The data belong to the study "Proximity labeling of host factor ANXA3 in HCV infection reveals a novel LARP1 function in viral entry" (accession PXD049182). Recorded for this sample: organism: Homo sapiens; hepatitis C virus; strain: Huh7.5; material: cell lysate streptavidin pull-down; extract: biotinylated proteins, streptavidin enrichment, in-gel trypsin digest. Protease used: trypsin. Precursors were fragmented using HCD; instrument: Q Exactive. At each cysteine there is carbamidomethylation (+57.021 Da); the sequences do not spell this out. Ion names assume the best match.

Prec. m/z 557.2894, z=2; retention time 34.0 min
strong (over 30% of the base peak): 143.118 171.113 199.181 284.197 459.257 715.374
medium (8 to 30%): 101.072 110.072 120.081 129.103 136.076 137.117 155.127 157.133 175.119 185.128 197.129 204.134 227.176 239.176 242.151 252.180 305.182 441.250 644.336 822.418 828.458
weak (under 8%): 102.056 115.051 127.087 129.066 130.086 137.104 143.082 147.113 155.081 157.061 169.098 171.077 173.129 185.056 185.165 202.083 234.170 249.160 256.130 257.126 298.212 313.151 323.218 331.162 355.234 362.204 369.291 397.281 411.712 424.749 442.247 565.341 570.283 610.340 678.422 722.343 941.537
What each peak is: y2 252.180, y1-H2O 137.117, y1 155.127, b2 202.083, b2-NH3 185.056, y3 323.218, y6 678.422, imm E 102.056, y2-H2O 234.170, y5 565.341
Matches:
1. SNSM[+15.9949]LELAPK[+8.0142] (70%)